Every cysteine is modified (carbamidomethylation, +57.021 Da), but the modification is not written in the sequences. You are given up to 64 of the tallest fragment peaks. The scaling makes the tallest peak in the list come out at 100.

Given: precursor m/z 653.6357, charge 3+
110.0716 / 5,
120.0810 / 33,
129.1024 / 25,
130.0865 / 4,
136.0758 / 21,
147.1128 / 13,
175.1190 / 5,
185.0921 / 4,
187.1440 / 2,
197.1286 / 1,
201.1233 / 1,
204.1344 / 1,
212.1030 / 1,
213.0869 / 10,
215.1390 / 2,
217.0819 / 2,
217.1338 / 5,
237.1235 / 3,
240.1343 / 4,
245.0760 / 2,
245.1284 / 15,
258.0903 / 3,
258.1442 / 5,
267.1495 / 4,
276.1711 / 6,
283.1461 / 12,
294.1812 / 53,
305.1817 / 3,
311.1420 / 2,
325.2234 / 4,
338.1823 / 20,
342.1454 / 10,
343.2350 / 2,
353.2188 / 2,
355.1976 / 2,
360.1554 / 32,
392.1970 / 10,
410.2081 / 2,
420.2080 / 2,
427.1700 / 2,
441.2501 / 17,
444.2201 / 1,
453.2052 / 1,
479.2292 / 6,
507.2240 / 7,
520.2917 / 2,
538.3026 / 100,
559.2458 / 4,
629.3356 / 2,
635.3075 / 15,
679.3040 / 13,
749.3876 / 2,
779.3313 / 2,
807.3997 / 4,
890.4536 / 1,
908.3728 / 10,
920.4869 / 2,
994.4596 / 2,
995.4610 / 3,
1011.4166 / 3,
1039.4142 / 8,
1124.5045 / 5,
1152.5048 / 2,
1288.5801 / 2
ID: TRADDYGEMIKPEDYR, probability 99%
Mods: none; Molecular formula: C83H127N23O30S; Calculated mass: 1957.8840 Da; Mass error: +0.7 ppm; Matched intensity: 18%; Cleavages seen: 10 of 15; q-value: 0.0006
Assigned peaks: {"175.12": "y(1)", "338.18": "y(2)", "453.21": "y(3)", "679.30": "y(5)", "807.40": "y(6)", "920.49": "y(7)", "444.22": "b(4)", "559.25": "b(5)", "779.33": "b(7)", "908.37": "b(8)", "1039.41": "b(9)", "1152.50": "b(10)", "1011.42": "a(9)", "1124.50": "a(10)", "136.08": "imm Y"}

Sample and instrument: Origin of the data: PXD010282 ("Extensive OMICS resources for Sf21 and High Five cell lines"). Species listed for the study: Spodoptera frugiperda and Trichoplusia ni. Sample conditions: strain: Sf21; material: cells; extract: tryptic peptides, high pH reversed-phase prefractionated; method: MaxQuant Andromeda peak list, HCD FTMS. The protein sample was treated with trypsin for digestion. Fragment m/z values are singly charged equivalents where a charge could be assigned, and as recorded otherwise.